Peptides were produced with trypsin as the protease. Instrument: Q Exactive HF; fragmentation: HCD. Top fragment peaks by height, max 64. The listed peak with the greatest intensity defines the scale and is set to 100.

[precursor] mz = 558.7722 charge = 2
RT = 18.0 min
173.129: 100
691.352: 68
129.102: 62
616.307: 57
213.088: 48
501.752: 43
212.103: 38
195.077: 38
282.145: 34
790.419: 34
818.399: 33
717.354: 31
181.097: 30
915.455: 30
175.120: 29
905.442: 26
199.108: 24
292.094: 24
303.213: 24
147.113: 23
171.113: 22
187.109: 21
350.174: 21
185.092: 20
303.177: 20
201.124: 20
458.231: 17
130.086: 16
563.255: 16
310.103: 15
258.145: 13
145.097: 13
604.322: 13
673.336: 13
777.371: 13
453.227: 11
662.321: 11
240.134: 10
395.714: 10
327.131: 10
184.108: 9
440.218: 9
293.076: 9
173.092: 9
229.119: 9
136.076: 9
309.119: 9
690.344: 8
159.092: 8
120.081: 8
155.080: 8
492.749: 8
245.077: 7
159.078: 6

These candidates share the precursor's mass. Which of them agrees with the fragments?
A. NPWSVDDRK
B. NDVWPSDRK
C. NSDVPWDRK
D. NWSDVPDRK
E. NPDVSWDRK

NPDVSWDRK (E). The counts of b and y ions that match are 6 for A, 3 for B, 6 for C, 3 for D and 11 for E.

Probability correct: 90%
Fragment annotation:
* 147.113 = y1
* 303.213 = y2
* 604.322 = y4
* 691.352 = y5
* 790.419 = y6
* 395.714 = y6^2
* 905.442 = y7
* 453.227 = y7^2
* 501.752 = y8^2
* 212.103 = b2
* 327.131 = b3
* 129.102 = y1-H2O
* 130.086 = y1-NH3
* 673.336 = y5-H2O
* 492.749 = y8-H2O^2
* 195.077 = b2-NH3
* 309.119 = b3-H2O
* 310.103 = b3-NH3
* 184.108 = a2
* 159.092 = imm W